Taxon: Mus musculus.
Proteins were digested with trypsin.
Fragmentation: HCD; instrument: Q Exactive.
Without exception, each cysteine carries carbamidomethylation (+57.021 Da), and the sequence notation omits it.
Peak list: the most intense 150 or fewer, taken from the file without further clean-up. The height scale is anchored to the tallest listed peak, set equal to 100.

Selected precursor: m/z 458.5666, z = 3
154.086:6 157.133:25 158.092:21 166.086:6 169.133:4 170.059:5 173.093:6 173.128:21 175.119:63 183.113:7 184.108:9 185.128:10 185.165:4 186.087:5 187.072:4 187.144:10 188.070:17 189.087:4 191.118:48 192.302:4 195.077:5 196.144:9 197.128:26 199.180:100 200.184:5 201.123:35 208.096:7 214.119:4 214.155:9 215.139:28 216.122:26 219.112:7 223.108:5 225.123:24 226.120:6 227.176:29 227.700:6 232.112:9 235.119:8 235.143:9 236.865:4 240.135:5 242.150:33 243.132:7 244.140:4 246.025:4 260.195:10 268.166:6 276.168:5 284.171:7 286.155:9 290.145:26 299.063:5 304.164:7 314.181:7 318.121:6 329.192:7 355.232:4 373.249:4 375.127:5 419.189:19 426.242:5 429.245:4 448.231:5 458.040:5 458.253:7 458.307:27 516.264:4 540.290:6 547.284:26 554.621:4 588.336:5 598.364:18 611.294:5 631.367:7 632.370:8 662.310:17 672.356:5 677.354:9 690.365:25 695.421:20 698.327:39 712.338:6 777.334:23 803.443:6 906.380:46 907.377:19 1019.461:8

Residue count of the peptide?
11 residues long.

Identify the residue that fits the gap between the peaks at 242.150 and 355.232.
The difference is 113.082, which corresponds to leucine or isoleucine (L/I), residue mass 113.084.

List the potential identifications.
LQLLEDDKES(fo)R
ID confidence: very likely
Runners-up: none

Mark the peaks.
158.092 y1-NH3; 175.119 y1; 214.155 a2; 225.123 b2-NH3; 242.150 b2; 290.145 y2; 355.232 b3; 419.189 y3; 547.284 y4; 662.310 y5; 777.334 y6; 906.380 y7; 907.377 y7 isotope; 1019.461 y8

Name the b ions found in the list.
b2 and b3.

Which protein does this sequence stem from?
Poly [ADP-ribose] polymerase 1 (Parp1, P11103), residues 571 to 581.

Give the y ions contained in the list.
y1, y2, y3, y4, y5, y6, y7 and y8.